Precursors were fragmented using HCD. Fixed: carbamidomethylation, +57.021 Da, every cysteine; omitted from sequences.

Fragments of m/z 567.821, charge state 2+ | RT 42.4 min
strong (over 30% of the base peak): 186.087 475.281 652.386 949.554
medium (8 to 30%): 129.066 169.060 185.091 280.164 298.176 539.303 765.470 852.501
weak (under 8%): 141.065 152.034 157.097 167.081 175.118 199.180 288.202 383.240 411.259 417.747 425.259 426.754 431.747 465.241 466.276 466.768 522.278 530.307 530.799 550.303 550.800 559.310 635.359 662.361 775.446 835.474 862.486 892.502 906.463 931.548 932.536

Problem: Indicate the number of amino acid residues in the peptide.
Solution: A total of 10 residues.

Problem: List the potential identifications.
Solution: GQPSIINHIR
Confidence: high, 99%

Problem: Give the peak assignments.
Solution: 175.118 = y1 | 288.202 = y2 | 425.259 = y3 | 539.303 = y4 | 652.386 = y5 | 765.470 = y6 | 383.240 = y6++ | 852.501 = y7 | 426.754 = y7++ | 949.554 = y8 | 475.281 = y8++ | 186.087 = b2 | 522.278 = y4-NH3 | 635.359 = y5-NH3 | 835.474 = y7-NH3 | 417.747 = y7-H2O++ | 931.548 = y8-H2O | 932.536 = y8-NH3 | 466.276 = y8-H2O++ | 466.768 = y8-NH3++ | 530.307 = y9-H2O++ | 530.799 = y9-NH3++ | 169.060 = b2-NH3 | 465.241 = b5-H2O | 559.310 = prec-NH3++ | 157.097 = int(PS-CO) | 167.081 = int(PS-H2O) | 185.091 = int(PS) | 280.164 = int(PSI-H2O) | 298.176 = int(PSI) | 411.259 = int(PSII) | 662.361 = int(PSIINH)

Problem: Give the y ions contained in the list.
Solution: y1, y2, y3, y4, y5, y6, y7 and y8.